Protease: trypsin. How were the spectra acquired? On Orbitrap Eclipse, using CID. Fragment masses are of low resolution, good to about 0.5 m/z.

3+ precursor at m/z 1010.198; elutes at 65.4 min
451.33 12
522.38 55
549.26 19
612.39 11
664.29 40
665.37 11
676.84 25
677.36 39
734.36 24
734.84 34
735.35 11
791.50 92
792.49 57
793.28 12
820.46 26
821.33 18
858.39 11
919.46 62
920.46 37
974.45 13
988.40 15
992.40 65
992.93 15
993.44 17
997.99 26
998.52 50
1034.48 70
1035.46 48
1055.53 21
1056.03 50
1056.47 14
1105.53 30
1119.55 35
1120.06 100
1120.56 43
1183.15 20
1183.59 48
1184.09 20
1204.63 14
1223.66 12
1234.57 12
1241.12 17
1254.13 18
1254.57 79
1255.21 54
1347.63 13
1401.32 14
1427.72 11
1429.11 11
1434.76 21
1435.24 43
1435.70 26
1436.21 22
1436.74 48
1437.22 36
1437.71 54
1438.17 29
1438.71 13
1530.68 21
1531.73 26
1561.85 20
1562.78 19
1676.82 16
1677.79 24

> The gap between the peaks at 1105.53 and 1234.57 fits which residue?
They sit 129.04 apart, and that matches glutamate (E) (residue mass 129.04).

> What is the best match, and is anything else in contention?
[TMTpro]-EDDGVVDAEIVDDEK[TMTpro]PGDAK[TMTpro], near certain

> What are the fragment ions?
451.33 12 y1
522.38 55 y2
549.26 19 b2
612.39 11 y6++
664.29 40 b3
665.37 11 b3 13C
676.84 25 y7++
677.36 39 n/a
734.36 24 y8++
734.84 34 n/a
735.35 11 n/a
791.50 92 y5
792.49 57 y5 13C
793.28 12 n/a
820.46 26 b5
821.33 18 n/a
858.39 11 n/a
919.46 62 b6
920.46 37 b6 13C
974.45 13 n/a
988.40 15 n/a
992.40 65 n/a
992.93 15 n/a
993.44 17 n/a
997.99 26 n/a
998.52 50 y13++
1034.48 70 b7
1035.46 48 b7 13C
1055.53 21 n/a
1056.03 50 y14++
1056.47 14 n/a
1105.53 30 b8
1119.55 35 n/a
1120.06 100 b15++
1120.56 43 n/a
1183.15 20 n/a
1183.59 48 y17++
1184.09 20 n/a
1204.63 14 n/a
1223.66 12 y6
1234.57 12 b9
1241.12 17 y18++
1254.13 18 n/a
1254.57 79 b18++
1255.21 54 n/a
1347.63 13 b10
1401.32 14 n/a
1427.72 11 n/a
1429.11 11 n/a
1434.76 21 n/a
1435.24 43 n/a
1435.70 26 n/a
1436.21 22 n/a
1436.74 48 n/a
1437.22 36 n/a
1437.71 54 n/a
1438.17 29 n/a
1438.71 13 n/a
1530.68 21 n/a
1531.73 26 n/a
1561.85 20 b12
1562.78 19 b12 13C
1676.82 16 b13
1677.79 24 n/a

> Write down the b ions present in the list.
b2, b3, b5, b6, b7, b8, b9, b10, b12, b13, b15 and b18.